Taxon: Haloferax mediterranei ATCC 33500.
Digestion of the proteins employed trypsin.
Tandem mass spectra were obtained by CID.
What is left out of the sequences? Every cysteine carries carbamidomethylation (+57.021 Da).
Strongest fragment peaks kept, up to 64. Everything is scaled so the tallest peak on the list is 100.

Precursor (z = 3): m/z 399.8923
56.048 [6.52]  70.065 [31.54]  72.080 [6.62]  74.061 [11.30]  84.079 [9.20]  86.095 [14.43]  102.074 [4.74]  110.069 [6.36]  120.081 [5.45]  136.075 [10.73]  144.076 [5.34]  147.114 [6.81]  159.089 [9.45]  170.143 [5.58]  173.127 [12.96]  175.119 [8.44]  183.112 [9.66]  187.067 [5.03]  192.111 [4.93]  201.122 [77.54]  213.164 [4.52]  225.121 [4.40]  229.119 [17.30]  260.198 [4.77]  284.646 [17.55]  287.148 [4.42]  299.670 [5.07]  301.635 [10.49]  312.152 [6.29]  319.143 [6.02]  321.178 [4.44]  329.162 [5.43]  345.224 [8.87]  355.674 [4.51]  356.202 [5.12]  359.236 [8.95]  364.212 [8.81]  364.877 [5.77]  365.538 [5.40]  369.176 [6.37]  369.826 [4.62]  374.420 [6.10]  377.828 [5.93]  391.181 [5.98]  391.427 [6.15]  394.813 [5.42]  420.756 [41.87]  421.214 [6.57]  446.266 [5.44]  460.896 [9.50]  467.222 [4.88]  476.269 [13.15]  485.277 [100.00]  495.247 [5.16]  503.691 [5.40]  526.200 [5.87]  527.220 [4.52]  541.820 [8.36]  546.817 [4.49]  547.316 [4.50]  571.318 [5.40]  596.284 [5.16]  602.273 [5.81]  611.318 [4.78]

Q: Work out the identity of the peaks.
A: 175.119 y(1) +R | 359.236 y(3) +LA | 571.318 y(5) +PD | 364.212 y(6)++ +R | 420.756 y(7)++ +L | 485.277 y(8)++ +E | 541.820 y(9)++ +L | 229.119 b(2) +DL | 476.269 y(8)-H2O++ | 201.122 a(2) | 70.065 imm P | 86.095 imm L/I

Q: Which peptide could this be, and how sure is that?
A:
* DLELRPDLAR - 99%

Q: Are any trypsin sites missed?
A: No site was missed.

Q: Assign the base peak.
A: Peak m/z 485.277 -> y(8)++: the last 8 residues (ELRPDLAR), charge 2+.